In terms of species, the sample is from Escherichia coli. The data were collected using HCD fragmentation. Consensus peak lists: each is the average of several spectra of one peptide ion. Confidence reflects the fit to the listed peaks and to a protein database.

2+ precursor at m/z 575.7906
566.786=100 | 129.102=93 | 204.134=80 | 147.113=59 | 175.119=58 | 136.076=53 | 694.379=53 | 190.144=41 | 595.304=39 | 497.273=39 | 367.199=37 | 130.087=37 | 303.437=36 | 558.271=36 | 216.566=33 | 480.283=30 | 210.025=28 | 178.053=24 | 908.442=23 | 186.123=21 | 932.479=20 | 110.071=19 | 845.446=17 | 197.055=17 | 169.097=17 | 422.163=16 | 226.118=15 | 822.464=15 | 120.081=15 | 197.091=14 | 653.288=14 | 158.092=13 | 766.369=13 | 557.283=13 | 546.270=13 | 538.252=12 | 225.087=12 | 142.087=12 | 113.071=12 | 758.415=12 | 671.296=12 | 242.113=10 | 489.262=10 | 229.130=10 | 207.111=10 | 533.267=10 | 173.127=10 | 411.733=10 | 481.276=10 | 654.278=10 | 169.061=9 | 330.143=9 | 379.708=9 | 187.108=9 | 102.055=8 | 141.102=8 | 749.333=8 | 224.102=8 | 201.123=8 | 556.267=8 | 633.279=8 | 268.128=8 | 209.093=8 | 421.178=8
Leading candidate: (ac)-DGNKVDLYGK (99%)
Modified residues: acetylation on the N-terminus
Elemental formula: C50H79N13O18
Calculated mass: 1149.5666 Da
Taxon: Escherichia coli
Peak labels:
mz,ion
129.102,y1-H2O
130.087,y1-NH3
136.076,Imm-Y
147.113,y1
186.123,y2-H2O
187.108,y2-NH3
197.055,b2-H2O
204.134,y2
367.199,y3
411.733,y7++
480.283,y4
497.273,y9++
538.252,b5-H2O
556.267,b5
566.786,p-H2O++
595.304,y5
653.288,b6-H2O
654.278,b6-NH3
671.296,b6
694.379,y6
766.369,b7-H2O
822.464,y7